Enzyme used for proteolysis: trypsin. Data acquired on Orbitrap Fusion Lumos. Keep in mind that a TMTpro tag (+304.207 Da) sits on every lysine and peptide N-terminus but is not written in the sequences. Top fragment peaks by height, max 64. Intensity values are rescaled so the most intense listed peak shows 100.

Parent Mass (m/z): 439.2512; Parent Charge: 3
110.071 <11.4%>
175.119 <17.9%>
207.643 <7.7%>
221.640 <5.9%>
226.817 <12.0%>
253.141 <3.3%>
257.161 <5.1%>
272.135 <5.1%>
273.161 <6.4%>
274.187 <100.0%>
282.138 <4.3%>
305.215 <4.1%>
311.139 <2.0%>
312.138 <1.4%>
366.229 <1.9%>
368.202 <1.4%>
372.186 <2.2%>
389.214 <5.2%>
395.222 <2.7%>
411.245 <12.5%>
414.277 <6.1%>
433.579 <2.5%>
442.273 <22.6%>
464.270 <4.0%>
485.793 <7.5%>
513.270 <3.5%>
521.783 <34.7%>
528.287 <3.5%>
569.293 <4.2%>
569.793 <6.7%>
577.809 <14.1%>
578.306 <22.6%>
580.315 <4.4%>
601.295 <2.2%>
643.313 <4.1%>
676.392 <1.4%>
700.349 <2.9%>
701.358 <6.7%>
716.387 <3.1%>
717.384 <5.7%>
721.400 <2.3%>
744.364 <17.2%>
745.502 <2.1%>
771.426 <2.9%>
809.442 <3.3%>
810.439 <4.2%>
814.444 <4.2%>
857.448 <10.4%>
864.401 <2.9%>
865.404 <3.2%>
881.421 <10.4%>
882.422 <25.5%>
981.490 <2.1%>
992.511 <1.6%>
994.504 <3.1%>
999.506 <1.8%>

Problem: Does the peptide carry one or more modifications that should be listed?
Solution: No, there is none to report.

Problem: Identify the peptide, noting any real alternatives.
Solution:
1. HITDRDVR, 0.98

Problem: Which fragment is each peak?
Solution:
110.071,imm. H
175.119,y1+
221.640,b1++
257.161,y2-NH3+
272.135,internal DR
273.161,y4++
274.187,y2+
305.215,whole tag
372.186,y3-NH3+
389.214,y3+
414.277,a1+
433.579,prec-NH3+++
442.273,b1+
464.270,b5++
513.270,b6-NH3++
521.783,b6++
528.287,y4-NH3+
643.313,y5-NH3+
744.364,y6-NH3+
771.426,b4+
857.448,y7-NH3+